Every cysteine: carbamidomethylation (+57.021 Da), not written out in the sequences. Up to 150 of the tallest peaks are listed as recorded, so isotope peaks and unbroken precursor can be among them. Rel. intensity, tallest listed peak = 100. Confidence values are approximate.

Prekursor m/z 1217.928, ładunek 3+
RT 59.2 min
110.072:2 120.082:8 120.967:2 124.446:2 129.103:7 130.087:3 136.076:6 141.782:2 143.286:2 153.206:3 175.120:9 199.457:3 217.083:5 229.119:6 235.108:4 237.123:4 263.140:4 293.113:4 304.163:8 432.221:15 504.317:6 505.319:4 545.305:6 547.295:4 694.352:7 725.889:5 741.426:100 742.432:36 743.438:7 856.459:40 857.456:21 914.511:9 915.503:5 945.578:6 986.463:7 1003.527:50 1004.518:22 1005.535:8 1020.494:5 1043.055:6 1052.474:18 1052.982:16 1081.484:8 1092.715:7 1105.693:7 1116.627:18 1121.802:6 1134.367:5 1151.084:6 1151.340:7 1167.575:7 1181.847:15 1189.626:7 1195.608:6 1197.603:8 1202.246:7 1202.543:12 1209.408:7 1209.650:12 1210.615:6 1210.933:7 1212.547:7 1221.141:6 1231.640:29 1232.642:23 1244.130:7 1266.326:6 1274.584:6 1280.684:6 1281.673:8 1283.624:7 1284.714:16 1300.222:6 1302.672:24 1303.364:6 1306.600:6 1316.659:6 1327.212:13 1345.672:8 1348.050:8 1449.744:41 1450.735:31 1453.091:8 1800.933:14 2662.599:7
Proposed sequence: (+42.01)-GHPFIKTVGMVAGDEETYEVFADLFDPVIQER (0.85); GHPFIK(+42.01)TVGMVAGDEETYEVFADLFDPVIQER (0.05)
Localization is not certain.
Modified residues: acetylation on the N-terminus
Formula: C166H247N39O52S
Species: Homo sapiens
Neutral mass: 3650.762 Da
Stretches of unproven order: G1-V11, G13-V20, D23-L24, P27-V28
Peak annotations (first sequence): 175.12 is y1 +R, 304.16 is y2 +E, 432.22 is y3 +Q, 545.31 is y4 +I, 741.43 is y6 +PV, 856.46 is y7 +D, 1003.53 is y8 +F, 1231.64 is y10 +DL, 1302.67 is y11 +A, 1449.74 is y12 +F, 1209.65 is b11, 1280.68 is b12 +A, 229.12 is internal-EV, 293.11 is internal-YE, 110.07 is imm. H, 120.08 is imm. F, 136.08 is imm. Y, 742.43 is y6 M+1, 743.44 is y6 M+2, 857.46 is y7 M+1, 1232.64 is y10 M+1, 1450.74 is y12 M+1

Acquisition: The origin of the sample is Homo sapiens. Acquired with HCD fragmentation.